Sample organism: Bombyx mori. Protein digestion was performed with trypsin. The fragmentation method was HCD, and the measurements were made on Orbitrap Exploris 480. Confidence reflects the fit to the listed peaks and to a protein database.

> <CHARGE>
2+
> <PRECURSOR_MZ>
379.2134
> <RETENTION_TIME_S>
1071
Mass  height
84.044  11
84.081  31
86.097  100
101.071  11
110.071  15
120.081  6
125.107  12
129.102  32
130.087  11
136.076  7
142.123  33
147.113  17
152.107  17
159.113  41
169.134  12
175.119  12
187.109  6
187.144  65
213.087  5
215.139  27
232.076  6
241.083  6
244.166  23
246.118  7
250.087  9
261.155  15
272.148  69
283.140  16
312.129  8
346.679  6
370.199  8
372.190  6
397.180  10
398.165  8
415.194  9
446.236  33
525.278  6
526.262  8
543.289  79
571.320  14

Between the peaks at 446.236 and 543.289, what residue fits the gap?
The residue matching the gap of 97.053 is proline (P), residue mass 97.053.

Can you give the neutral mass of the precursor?
756.412 Da. Working: subtract the proton mass 1.00728 from the m/z, then multiply by 2.

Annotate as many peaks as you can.
  147.11 y1
  261.16 y2
  446.24 y4
  543.29 y5
  272.15 y5^2
  215.14 b2
  129.10 y1-H2O
  130.09 y1-NH3
  372.19 y3-NH3
  526.26 y5-NH3
  187.14 a2
  283.14 int PGQ
  84.04 Q-NH3 immonium
  84.08 K-NH3 immonium
  86.10 L/I immonium
  101.07 Q immonium

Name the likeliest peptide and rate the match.
LTPGQNK
Est. probability: 0.95